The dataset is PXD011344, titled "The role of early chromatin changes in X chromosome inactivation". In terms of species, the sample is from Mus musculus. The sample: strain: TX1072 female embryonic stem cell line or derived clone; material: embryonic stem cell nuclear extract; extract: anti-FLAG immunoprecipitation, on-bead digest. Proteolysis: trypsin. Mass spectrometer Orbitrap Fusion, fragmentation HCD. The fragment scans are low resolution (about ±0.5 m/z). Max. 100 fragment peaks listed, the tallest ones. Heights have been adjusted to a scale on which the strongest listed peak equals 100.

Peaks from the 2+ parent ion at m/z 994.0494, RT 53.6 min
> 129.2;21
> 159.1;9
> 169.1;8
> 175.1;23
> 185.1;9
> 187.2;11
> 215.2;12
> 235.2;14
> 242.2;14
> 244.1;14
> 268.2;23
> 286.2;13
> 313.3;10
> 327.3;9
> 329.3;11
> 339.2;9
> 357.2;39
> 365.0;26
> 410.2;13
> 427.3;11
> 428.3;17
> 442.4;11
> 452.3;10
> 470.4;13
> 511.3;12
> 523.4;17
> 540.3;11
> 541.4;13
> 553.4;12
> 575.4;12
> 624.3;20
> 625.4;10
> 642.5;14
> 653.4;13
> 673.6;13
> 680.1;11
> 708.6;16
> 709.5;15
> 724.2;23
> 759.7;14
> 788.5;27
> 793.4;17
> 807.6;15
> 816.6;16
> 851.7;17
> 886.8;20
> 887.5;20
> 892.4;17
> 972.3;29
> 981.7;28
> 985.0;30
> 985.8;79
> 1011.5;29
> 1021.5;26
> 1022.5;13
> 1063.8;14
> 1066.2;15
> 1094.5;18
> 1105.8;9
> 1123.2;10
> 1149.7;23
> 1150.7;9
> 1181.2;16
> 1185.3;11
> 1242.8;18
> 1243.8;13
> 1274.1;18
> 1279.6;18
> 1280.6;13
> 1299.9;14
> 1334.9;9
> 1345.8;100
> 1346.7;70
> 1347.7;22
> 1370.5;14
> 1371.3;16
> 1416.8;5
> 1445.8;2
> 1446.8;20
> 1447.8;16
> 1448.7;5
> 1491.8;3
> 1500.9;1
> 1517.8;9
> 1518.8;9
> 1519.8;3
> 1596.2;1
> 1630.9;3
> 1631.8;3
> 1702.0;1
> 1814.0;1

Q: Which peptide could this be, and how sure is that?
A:
#1 LTAALATPVKEVSMGTIER, 99%

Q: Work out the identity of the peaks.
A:
y1: 175.1
a2: 187.2
b2: 215.2
b3-H2O: 268.2
b3: 286.2
a4: 329.3
b4-H2O: 339.2
b4: 357.2
a5: 442.4
b5-H2O: 452.3
b5: 470.4
y9++: 511.3
b6-H2O: 523.4
b6: 541.4
y5: 575.4
b7-H2O: 624.3
b7-H2O 13C: 625.4
b7: 642.5
y12++: 673.6
y13++: 724.2
y14++: 759.7
y7: 793.4
y16++: 851.7
y8: 892.4
parent-H2O++: 985.0
y9: 1021.5
y9 13C: 1022.5
y10: 1149.7
y10 13C: 1150.7
y12: 1345.8
y12 13C: 1346.7
y13: 1446.8
y13 13C: 1447.8
y14-NH3: 1500.9
y14: 1517.8
y14 13C: 1518.8
y15: 1630.9
y15 13C: 1631.8
y16: 1702.0

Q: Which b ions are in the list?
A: b2, b3, b4, b5, b6 and b7.

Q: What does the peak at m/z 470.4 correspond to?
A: The identity of the m/z 470.4 peak is b5: the first 5 residues (LTAAL), charge 1+.

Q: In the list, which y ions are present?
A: y1, y5, y7, y8, y9, y10, y12, y13, y14, y15 and y16.